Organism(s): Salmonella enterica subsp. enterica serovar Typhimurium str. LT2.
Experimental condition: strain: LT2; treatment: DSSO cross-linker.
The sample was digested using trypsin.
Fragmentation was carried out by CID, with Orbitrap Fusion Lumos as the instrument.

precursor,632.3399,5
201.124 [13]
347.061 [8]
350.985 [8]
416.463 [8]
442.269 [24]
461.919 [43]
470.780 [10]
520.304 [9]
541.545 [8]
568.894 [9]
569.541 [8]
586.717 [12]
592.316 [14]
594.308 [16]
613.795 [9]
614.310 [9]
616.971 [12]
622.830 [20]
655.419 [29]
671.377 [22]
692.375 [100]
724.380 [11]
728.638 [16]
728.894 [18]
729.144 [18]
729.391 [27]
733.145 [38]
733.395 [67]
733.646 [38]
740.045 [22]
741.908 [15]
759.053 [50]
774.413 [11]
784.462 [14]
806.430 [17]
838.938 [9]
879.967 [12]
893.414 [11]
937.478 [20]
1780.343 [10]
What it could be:
1. DIPFVVLVGGSSLDFEVPQLVTDALAHYR (strong)
PTMs: none
Elemental formula: C146H225N35O43
Calculated mass: 3156.6496 Da
Matched intensity: 57%
Backbone bonds with an ion: 10 of 28
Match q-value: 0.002
Observed mass: 3156.663 Da
Interpreted peaks: 692.375 [y12^2], 461.919 [y12^3], 741.908 [y13^2], 806.430 [y14^2], 879.967 [y15^2], 937.478 [y16^2], 740.045 [y20^3], 759.053 [y21^3], 586.717 [y27^5], 671.377 [b6], 784.462 [b7], 733.395 [y13-NH3^2], 201.124 [a2], 442.269 [QLVT internal], 655.419 [PFVVLV internal]